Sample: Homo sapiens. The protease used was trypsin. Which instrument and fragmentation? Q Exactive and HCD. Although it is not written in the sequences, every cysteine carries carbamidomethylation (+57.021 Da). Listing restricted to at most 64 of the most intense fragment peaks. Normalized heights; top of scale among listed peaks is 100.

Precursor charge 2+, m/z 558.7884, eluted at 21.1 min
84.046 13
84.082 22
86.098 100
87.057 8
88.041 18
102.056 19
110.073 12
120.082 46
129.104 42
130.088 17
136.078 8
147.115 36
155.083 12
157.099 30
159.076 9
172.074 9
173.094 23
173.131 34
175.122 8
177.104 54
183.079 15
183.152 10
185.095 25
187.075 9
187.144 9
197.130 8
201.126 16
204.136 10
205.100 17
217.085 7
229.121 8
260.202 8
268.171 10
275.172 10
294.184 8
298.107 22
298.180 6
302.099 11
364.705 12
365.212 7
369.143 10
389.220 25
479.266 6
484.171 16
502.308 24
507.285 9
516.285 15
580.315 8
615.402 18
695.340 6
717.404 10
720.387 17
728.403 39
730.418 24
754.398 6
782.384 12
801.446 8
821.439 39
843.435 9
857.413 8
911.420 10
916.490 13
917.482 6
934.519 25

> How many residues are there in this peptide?
11 residues long.

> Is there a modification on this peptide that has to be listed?
No, nothing to report.

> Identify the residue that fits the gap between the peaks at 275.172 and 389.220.
Taking the difference yields 114.048, in agreement with asparagine (N), residue mass 114.043.

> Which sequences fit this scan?
EADADLINAGK - 0.99

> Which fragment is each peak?
147.115 is y1, 204.136 is y2, 275.172 is y3, 389.220 is y4, 502.308 is y5, 730.418 is y7, 801.446 is y8, 916.490 is y9, 129.104 is y1-H2O, 130.088 is y1-NH3, 183.079 is b2-H2O, 298.107 is b3-H2O, 369.143 is b4-H2O, 484.171 is b5-H2O, 102.056 is a1, 173.094 is a2, 84.046 is imm. E-H2O, 84.082 is imm. K-NH3, 86.098 is imm. L/I, 87.057 is imm. N, 88.041 is imm. D

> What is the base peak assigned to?
The identity of the m/z 86.098 peak is imm. L/I: the immonium ion of leucine or isoleucine.

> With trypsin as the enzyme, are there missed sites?
It has none.

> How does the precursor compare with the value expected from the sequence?
Error in ppm: +14.7 (calculated m/z 558.7802).